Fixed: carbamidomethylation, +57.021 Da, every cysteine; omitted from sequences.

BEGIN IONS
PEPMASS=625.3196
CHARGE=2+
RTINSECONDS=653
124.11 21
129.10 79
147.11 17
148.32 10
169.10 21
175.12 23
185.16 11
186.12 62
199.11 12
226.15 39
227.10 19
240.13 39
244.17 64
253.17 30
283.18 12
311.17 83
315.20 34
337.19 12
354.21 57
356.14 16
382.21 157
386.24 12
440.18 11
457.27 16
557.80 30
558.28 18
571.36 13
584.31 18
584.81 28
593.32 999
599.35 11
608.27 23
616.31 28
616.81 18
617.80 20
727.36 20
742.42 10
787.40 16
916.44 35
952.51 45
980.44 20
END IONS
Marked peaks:
| m/z | ion |
|---|---|
| 175.12 | y1 |
| 980.44 | y8 |
| 599.35 | b5 |
| 787.40 | y7-CH4SO |
| 916.44 | y8-CH4SO |
| 253.17 | b2-NH3 |
| 382.21 | b3-NH3 |
| 571.36 | a5 |
| 593.32 | parent-CH4SO^2 |
| 616.31 | parent-H2O^2 |
| 616.81 | parent-NH3^2 |
Putative peptide: IRESLM[Oxidation]NQSR 90%
Monoisotopic mass: 1248.6245 Da
Error: +0.1 ppm
Explained intensity: 61%
Bonds covered: 3 of 9
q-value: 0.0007
Protein match: COMM domain-containing protein 1 (COMMD1, Q8N668)
Protein positions: 105-114
Residues whose order the peaks leave open: I1-R2, E3-L5, M6-S9

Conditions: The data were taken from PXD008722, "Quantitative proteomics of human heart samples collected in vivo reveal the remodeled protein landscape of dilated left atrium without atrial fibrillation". Biological source: Homo sapiens. The sample: material: right atrium biopsy; clinical group: mitral valve regurgitation; fraction: 12. enzyme=trypsin. The peptide ions were fragmented by HCD; the mass spectrometer was Q Exactive.